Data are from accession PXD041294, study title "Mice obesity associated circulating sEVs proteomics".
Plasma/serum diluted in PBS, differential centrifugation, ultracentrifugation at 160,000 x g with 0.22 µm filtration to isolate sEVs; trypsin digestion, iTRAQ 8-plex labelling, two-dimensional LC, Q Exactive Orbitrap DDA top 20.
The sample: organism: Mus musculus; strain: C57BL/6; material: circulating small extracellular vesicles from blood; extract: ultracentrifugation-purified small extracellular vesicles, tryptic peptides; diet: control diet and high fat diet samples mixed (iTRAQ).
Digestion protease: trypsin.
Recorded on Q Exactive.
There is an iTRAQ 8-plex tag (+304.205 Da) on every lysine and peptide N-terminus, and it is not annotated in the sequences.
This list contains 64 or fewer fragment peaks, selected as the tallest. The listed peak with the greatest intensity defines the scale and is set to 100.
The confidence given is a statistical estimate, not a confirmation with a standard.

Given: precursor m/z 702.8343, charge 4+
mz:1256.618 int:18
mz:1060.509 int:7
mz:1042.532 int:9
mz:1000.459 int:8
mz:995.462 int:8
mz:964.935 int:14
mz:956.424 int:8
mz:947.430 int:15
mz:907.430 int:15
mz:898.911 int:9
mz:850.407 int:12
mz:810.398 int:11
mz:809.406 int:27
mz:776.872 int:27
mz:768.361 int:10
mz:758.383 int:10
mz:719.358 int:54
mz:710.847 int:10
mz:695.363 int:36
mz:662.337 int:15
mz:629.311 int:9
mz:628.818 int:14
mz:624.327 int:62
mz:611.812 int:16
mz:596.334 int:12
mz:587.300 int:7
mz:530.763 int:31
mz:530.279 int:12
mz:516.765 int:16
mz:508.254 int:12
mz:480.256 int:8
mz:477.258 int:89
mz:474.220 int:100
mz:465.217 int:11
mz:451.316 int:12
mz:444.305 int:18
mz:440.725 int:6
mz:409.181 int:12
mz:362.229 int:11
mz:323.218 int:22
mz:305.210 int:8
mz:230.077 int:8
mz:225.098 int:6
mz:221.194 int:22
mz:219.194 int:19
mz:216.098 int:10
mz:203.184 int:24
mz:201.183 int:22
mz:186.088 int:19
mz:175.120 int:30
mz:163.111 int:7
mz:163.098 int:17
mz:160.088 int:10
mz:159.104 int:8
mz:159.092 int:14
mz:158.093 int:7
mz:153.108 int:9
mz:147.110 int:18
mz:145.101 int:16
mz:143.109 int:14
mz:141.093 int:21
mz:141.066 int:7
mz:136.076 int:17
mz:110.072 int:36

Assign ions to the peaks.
[(175.120, "y1 +R"), (444.305, "y3 +LR"), (530.279, "y9++"), (611.812, "y10++ +Y"), (662.337, "y11++ +T"), (719.358, "y12++ +N"), (776.872, "y13++ +D"), (850.407, "y14++ +F"), (907.430, "y15++ +N"), (964.935, "y16++ +N(deam)"), (1000.459, "y17++ +A"), (362.229, "b1 +G"), (477.258, "b2 +D"), (624.327, "b3 +F"), (695.363, "b4 +A"), (809.406, "b5 +N"), (995.462, "b7 +AN(deam)"), (158.093, "y1-NH3"), (758.383, "y6-NH3"), (1042.532, "y9-NH3"), (710.847, "y12-NH3++"), (768.361, "y13-NH3++"), (898.911, "y15-NH3++"), (956.424, "y16-NH3++"), (596.334, "a3"), (186.088, "int AN"), (216.098, "int NT"), (230.077, "int N(deam)N"), (136.076, "imm(Y)"), (305.210, "cleaved tag")]

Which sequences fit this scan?
  GDFANAN(deam)NFDNTYGQVSEDLRR [95%]

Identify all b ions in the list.
b1, b2, b3, b4, b5 and b7.

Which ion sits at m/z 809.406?
For m/z 809.406, the assignment is b5: the first 5 residues (GDFAN), charge 1+.

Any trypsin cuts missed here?
1 left uncut: after R21.